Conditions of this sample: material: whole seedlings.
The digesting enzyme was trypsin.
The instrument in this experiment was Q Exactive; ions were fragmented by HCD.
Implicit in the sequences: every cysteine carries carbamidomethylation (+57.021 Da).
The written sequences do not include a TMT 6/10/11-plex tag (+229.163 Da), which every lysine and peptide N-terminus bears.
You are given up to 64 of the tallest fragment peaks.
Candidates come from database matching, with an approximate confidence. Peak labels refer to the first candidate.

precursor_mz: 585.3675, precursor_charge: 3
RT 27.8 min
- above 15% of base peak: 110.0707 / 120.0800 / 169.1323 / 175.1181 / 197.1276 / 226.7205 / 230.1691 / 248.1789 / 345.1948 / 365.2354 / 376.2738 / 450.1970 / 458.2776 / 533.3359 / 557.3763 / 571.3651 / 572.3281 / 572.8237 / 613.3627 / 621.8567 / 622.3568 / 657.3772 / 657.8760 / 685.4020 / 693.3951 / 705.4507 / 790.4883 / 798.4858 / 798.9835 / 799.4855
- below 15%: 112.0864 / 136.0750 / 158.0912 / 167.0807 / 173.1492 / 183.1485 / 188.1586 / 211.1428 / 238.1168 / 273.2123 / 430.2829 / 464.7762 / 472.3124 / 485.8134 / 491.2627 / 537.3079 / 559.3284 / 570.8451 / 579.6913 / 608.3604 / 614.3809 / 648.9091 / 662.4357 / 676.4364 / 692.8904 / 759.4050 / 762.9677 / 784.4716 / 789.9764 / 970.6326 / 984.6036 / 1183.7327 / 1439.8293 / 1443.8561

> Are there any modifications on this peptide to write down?
Negative.

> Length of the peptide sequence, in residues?
11 residues in total.

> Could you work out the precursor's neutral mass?
1753.081 Da, i.e. (m/z − 1.00728) × 3.

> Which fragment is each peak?
175.1181 y1 +R
613.3627 y5
485.8134 y6(2+) +K
1183.7327 y8 +NV
648.9091 y9(2+) +I
705.4507 y10(2+) +I
345.1948 b1 +D
458.2776 b2 +I
571.3651 b3 +I
685.4020 b4 +N
784.4716 b5 +V
676.4364 b8(2+) +KPL
790.4883 b10(2+) +ID
158.0912 y1-17
430.2829 a2
579.6913 precursor-17(3+)
112.0864 immonium R-17
230.1691 intact tag

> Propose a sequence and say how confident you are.
DIINVKPLIDR, probability 99%

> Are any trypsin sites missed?
None present.